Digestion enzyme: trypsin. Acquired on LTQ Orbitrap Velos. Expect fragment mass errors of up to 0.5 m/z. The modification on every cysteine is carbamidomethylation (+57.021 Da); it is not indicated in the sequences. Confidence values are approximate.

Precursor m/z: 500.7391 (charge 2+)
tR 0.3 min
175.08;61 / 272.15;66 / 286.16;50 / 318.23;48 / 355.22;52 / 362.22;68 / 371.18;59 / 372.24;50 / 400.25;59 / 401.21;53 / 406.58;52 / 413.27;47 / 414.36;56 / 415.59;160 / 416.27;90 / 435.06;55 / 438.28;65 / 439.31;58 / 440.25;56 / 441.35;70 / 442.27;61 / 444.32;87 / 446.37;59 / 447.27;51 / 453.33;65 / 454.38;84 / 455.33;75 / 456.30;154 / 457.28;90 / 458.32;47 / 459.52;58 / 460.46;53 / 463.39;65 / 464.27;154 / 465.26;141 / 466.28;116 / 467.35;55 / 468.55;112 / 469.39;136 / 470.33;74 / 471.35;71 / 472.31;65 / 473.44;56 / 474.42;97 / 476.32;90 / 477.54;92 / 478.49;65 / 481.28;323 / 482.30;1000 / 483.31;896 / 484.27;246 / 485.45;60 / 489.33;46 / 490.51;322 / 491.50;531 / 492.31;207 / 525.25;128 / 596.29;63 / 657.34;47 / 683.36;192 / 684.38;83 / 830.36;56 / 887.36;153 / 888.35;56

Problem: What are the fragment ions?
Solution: 318.23 (b3) | 362.22 (y4) | 415.59 (y8++) | 444.32 (y9++) | 476.32 (b5) | 491.50 (prec-H2O++) | 525.25 (y5) | 596.29 (y6) | 683.36 (y7) | 684.38 (y7 M+1) | 830.36 (y8) | 887.36 (y9) | 888.35 (y9 M+1)

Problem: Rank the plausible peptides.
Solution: IGM[Oxidation]SAYGASK
Probability correct: 99%

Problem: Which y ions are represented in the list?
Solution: y4, y5, y6, y7, y8 and y9.

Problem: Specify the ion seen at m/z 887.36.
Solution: The peak at m/z 887.36 is assigned to y9, which represents the last 9 residues (GMSAYGASK), charge 1+.

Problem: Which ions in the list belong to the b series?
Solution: b3 and b5.